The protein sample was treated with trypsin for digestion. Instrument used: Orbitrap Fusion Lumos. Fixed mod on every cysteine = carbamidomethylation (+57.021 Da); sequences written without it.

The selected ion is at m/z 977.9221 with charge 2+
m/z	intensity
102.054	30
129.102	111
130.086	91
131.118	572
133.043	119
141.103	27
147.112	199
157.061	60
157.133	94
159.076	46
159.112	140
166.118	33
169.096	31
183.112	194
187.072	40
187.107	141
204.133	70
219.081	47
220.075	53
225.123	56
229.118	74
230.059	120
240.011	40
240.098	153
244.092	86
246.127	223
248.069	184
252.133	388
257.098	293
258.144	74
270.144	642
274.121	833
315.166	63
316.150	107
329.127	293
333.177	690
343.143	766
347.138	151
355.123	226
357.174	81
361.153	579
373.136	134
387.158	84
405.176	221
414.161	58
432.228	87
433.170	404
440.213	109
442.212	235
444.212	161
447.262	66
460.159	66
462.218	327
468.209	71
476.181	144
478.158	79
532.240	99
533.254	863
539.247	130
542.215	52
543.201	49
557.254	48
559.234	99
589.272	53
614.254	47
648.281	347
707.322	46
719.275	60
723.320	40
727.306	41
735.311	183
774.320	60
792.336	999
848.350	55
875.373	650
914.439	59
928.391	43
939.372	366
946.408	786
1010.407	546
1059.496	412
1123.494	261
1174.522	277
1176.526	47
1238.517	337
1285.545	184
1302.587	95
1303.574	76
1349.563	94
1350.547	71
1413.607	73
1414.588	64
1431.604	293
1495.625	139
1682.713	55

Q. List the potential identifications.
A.
* LCSVEQDLAM[+15.9949]GSDAEGEK	confident, 99%

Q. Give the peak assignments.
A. 147.112 y1; 333.177 y3; 462.218 y4; 533.254 y5; 648.281 y6; 735.311 y7; 792.336 y8; 939.372 y9; 1010.407 y10; 1123.494 y11; 1238.517 y12; 1495.625 y14; 274.121 b2; 361.153 b3; 129.102 y1-H2O; 130.086 y1-NH3; 258.144 y2-H2O; 315.166 y3-H2O; 316.150 y3-NH3; 444.212 y4-H2O; 774.320 y8-H2O; 875.373 y9-CH4SO; 946.408 y10-CH4SO; 1059.496 y11-CH4SO; 1174.522 y12-CH4SO; 343.143 b3-H2O; 442.212 b4-H2O; 246.127 a2; 159.076 internal DA-CO; 159.112 internal SV-CO; 169.096 internal SV-H2O; 187.072 internal DA; 187.107 internal SV; 219.081 internal AM[+15.9949]; 220.075 internal CS-CO; 229.118 internal VE; 230.059 internal CS-H2O; 244.092 internal QD; 248.069 internal CS; 329.127 internal CSV-H2O; 347.138 internal CSV; 355.123 internal EQD-H2O; 357.174 internal VEQ; 373.136 internal EQD; 476.181 internal CSVE; 102.054 imm(E); 133.043 imm(C(cam))

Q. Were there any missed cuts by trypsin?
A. No, none.

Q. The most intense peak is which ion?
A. The ion y8 accounts for m/z 792.336: the last 8 residues (GSDAEGEK), charge 1+.

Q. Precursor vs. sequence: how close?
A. We calculate m/z 977.9221, so the error is 0.0 ppm.